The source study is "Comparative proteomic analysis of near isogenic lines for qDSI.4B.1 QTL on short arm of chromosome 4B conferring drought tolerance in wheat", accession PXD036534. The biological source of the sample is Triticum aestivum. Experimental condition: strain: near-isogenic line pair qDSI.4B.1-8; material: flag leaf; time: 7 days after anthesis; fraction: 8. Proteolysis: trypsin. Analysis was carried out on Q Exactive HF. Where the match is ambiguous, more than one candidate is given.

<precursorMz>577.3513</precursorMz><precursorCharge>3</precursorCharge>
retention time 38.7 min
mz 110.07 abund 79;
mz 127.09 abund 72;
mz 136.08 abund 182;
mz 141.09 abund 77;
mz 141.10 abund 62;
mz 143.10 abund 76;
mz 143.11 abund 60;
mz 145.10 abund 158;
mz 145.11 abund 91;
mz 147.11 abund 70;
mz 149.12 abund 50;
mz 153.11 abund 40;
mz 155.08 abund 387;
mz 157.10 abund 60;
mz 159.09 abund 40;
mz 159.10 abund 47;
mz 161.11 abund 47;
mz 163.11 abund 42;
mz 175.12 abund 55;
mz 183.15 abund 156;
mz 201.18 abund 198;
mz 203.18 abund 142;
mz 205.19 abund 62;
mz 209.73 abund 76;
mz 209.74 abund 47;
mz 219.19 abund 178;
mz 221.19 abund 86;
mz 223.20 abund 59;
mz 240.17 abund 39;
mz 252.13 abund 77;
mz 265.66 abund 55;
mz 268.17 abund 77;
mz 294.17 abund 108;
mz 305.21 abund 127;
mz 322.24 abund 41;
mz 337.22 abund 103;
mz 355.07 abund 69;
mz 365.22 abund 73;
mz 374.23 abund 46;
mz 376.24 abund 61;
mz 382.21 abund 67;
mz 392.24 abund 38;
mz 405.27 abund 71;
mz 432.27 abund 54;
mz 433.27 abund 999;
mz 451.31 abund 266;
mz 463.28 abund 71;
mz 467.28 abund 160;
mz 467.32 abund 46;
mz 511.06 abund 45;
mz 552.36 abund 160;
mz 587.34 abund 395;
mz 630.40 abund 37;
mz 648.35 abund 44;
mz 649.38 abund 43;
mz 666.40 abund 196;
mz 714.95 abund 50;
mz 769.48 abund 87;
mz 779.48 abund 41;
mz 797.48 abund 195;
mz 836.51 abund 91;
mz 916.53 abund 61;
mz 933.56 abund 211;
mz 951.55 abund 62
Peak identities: 127.09 int PG-CO | 155.08 int PG | 252.13 int PGP | 268.17 int GPL | 305.21 intact tag | 365.22 int PGPL | 382.21 int PGLN | 405.27 a1 | 433.27 b1 | 451.31 y1 | 467.28 y6(2+) | 552.36 y2 | 587.34 b3 | 649.38 y3-NH3 | 666.40 y3 | 769.48 a5 | 779.48 y4 | 797.48 b5 | 836.51 y5 | 916.53 y6-NH3 | 933.56 y6 | 951.55 b7
Shortlist:
1. [+304.2054]-QPGPLPGLNTK[+304.2054]	99%
Modifications: an iTRAQ 8-plex tag on the N-terminus and an iTRAQ 8-plex tag on K11 | Formula: C64[13C]14H132N20[15N]2O21 | Theoretical neutral mass: 1729.0348 Da | Precursor error: -1.6 ppm | Share of listed intensity explained: 55% | Bond coverage: 8 of 10 | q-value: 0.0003 | Observed mass: 1729.032 Da | Stretches of unproven order: P2-G3, P4-L5